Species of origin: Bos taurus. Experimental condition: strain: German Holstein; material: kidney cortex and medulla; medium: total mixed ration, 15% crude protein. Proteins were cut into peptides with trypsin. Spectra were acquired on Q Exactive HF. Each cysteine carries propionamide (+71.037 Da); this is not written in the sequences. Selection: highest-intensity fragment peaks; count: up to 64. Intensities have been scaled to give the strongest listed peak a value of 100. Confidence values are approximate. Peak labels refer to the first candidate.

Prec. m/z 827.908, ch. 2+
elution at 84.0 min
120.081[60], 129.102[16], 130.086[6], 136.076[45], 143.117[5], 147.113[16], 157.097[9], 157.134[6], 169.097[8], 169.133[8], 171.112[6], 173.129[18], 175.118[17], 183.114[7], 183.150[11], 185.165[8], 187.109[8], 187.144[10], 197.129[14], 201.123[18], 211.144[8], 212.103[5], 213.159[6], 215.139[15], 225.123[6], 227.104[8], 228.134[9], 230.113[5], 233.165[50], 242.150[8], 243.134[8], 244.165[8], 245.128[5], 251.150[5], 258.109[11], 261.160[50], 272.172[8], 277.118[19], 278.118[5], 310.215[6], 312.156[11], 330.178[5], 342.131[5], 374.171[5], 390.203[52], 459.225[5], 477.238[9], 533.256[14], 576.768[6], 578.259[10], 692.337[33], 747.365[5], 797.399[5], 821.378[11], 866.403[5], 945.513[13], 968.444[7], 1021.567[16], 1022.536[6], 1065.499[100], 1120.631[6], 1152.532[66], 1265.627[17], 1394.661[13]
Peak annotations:
175.118: y1
692.337: y5
821.378: y6
968.444: y7
1065.499: y8
533.256: y8^2
1152.532: y9
576.768: y9^2
1265.627: y10
1394.661: y11
261.160: b2
390.203: b3
578.259: y4-NH3
233.165: a2
173.129: IS-CO internal
183.114: IS-H2O internal
201.123: IS internal
215.139: EI-CO internal
225.123: EI-H2O internal
227.104: EP internal
243.134: EI internal
245.128: PF internal
277.118: FE internal
374.171: PFE internal
477.238: FEIS internal
120.081: immonium F
Shortlist:
1. LFEISPFEPW[Dioxidation]TTR - 85%
Mods: dioxidation on W10 | Cleavages seen: 8 of 12 | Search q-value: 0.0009 | Protein match: NADH dehydrogenase [ubiquinone] 1 alpha subcomplex subunit 9, mitochondrial (NDUFA9, P34943) | Observed mass: 1653.801 Da | Order not fixed by the main ion series: L1-F2, P9-T12